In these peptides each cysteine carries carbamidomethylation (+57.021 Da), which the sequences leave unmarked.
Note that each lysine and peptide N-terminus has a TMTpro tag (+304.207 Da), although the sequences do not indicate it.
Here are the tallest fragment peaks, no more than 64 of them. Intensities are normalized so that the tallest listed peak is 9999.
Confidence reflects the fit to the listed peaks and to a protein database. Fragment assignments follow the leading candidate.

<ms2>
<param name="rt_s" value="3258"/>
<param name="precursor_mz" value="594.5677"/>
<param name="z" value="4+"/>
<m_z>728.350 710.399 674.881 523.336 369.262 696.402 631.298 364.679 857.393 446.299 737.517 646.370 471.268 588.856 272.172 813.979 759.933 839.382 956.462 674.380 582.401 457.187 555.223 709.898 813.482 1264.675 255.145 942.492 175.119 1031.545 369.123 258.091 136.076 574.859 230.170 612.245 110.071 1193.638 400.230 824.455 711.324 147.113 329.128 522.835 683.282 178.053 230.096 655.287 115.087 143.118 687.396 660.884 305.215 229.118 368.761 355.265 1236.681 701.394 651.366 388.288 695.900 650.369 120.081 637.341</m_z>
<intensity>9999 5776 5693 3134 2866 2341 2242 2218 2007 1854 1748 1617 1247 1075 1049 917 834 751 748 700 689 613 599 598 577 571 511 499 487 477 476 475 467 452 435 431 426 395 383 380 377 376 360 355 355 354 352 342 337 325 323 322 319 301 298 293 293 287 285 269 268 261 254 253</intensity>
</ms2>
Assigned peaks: y1 at 175.119, y2 at 272.172, y3 at 400.230, y4 at 471.268, y5 at 631.298, y6 at 728.350, y6++ at 364.679, y7 at 857.393, y8 at 956.462, b1 at 737.517, b1++ at 369.262, b3++ at 446.299, b5++ at 523.336, b6++ at 588.856, b7++ at 646.370, b8++ at 674.881, b9++ at 710.399, b10++ at 759.933, b11++ at 824.455, y2-NH3 at 255.145, y6-NH3 at 711.324, y7-H2O at 839.382, b9-H2O++ at 701.394, VE internal at 229.118, PC-CO internal at 230.096, PC internal at 258.091, PCA internal at 329.128, PCAQ internal at 457.187, PGPGMN[+0.9840] internal at 555.223, whole tag at 305.215
Leading candidate: KPGPGMN[+0.9840]GAVEPCAQPR, 99%
PTMs: deamidation on N7; Chemical formula: C89[13C]14H169N25[15N]4O30S2; Calculated monoisotopic mass: 2374.2383 Da; Precursor mass error: +1.4 ppm; Explained intensity: 76%; Cleavages seen: 14 of 16; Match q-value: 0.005; Source protein: Na(+)/H(+) exchange regulatory cofactor NHE-RF3 (Pdzk1, Q9JIL4); Protein positions: 118-134; Order not shown by the fragments: P2-G3, P4-G5

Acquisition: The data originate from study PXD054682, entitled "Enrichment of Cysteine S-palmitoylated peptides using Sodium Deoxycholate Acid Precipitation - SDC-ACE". The study's record names Acyrthosiphon pisum and Mus musculus. Recorded for this sample: material: tissue membrane protein fraction (pooled TMT mix of six tissues); tmt channels: kidney, heart, brain, liver, brown adipose tissue, white adipose tissue (2 replicates each), tissue mixture; extract: SDC-ACE enriched de-palmitoylated peptides; method: TMTpro labelling, high pH RP fractionation, Orbitrap Exploris 480, HCD; fraction: high pH fraction 05. Digestion of the proteins employed trypsin. Fragmentation mode: HCD.